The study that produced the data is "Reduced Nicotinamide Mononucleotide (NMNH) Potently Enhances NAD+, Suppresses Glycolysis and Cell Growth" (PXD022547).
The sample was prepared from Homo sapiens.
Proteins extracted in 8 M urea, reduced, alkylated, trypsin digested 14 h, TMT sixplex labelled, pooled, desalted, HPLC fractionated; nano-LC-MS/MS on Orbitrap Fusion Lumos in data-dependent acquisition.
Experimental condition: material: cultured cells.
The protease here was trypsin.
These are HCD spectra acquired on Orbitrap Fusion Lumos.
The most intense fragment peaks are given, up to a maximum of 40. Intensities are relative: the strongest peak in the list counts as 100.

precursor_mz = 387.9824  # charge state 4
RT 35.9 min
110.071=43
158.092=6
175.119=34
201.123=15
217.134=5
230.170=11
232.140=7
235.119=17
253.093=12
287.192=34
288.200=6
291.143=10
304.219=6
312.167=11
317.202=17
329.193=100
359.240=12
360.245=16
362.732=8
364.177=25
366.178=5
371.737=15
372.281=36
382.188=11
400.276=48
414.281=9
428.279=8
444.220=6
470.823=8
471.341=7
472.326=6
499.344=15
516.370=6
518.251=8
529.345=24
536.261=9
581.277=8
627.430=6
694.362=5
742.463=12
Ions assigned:
329.193 → y(3)
110.071 → imm(H)
175.119 → y(1)
371.737 → b(5)(2+)
742.463 → b(5)
253.093 → int. HD
230.170 → cleaved tag
312.167 → y(3)-NH3
291.143 → y(5)(2+)
428.279 → b(6)(2+)
581.277 → y(5)
362.732 → b(5)-H2O(2+)
232.140 → y(2)
158.092 → y(1)-NH3
444.220 → y(4)
694.362 → y(6)
366.178 → int. IHD
Likeliest peptide: GIVK(+229.16)DIIHDPGR [very strong, 99%]
PTMs: a TMT 6/10/11-plex tag on K4 | Elemental formula: C66[13C]4H118N19[15N]O19 | Matched intensity: 46% | Cleavages seen: 7 of 11 | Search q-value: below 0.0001 | Protein match: Large ribosomal subunit protein uL2 (RPL8, P62917) | Protein positions: 43-54 | Taxon: Homo sapiens | Observed mass: 1547.900 Da | Order not fixed by the main ion series: G1-D5